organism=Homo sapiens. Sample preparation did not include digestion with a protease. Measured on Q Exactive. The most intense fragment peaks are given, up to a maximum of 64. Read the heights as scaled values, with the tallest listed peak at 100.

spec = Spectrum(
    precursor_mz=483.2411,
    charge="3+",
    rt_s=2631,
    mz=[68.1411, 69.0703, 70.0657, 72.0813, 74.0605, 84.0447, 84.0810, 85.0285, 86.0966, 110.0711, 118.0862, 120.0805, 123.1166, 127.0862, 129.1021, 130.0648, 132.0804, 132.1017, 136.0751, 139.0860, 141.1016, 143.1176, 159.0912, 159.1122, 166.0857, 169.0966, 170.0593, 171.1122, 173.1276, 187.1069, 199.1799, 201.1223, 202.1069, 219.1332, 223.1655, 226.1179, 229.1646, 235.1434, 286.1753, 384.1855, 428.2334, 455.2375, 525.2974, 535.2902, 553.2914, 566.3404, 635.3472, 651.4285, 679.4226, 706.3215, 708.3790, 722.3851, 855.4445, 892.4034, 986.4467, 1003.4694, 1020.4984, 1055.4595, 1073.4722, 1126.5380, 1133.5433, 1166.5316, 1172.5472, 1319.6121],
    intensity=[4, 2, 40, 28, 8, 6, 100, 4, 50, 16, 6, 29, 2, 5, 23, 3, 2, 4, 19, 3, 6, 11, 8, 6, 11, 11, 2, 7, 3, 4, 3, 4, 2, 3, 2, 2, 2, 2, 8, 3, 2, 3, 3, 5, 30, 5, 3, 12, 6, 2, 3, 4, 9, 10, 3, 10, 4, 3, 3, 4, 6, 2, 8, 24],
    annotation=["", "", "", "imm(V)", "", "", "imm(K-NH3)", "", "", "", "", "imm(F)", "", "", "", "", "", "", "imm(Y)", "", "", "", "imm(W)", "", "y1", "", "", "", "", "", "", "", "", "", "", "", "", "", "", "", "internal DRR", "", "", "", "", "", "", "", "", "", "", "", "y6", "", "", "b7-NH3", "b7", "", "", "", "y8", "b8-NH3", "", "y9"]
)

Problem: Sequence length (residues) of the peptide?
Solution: The peptide has 10 residues.

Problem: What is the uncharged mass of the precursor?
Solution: Result 1446.701 Da; calc: (m/z − 1.00728) × 3.

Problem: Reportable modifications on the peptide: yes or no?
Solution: None.

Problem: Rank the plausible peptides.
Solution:
* KWYDRRDYVF (confident, 99%)

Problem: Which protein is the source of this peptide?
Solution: Prostaglandin E synthase 3 (PTGES3, Q15185), residues 7 to 16.

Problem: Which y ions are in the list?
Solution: y1, y6, y8 and y9.

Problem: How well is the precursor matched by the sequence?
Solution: A theoretical m/z of 483.2421 puts the error at -2.0 ppm.